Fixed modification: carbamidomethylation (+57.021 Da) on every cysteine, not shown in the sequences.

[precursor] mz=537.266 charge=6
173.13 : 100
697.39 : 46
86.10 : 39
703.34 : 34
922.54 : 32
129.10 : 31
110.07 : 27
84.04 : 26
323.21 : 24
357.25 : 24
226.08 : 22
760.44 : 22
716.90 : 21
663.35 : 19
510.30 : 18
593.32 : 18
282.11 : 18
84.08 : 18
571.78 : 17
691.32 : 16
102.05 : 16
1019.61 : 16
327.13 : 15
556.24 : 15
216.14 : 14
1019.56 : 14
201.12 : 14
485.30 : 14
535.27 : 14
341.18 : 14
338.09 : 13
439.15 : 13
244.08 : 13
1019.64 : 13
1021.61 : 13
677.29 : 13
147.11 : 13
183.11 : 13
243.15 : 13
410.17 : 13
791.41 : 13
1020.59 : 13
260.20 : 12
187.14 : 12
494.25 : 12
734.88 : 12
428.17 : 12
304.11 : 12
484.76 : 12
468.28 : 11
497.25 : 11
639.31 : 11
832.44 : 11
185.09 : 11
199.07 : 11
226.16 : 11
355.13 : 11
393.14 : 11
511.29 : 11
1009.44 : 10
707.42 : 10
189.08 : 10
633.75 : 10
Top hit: SLENETLNKEEDCHSPTSKPPKPDQPLK
Conf.: high, 90%
PTMs: only the fixed ones
Molecular formula: C136H220N38O50S
Theoretical neutral mass: 3217.5561 Da
Bond coverage: 9 of 27
From protein: Eukaryotic translation initiation factor 4B (EIF4B, P23588)
Location: 445-472
Taxon: Homo sapiens
Precursor neutral mass: 3217.552 Da
Matched peaks: Imm-E-H2O (84.04), Imm-L/I (86.10), Imm-E (102.05), Imm-H (110.07), y1-H2O (129.10), a2 (173.13), b2-H2O (183.11), b2 (201.12), y2 (260.20), internal KPP (323.21), internal KPD (341.18), y3 (357.25), y4-NH3 (468.28), y4 (485.30), y9++ (510.30), internal PTSKP (511.29), internal PPKPDQ (663.35), y6 (697.39), y13++ (716.90), y14++ (760.44), y8 (922.54), y9 (1019.61)

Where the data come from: The sample under study is from Homo sapiens. Sample details: material: induced pluripotent stem cells; strain: 32R1-P32. The digestion used trypsin. Instrument: TripleTOF 5600.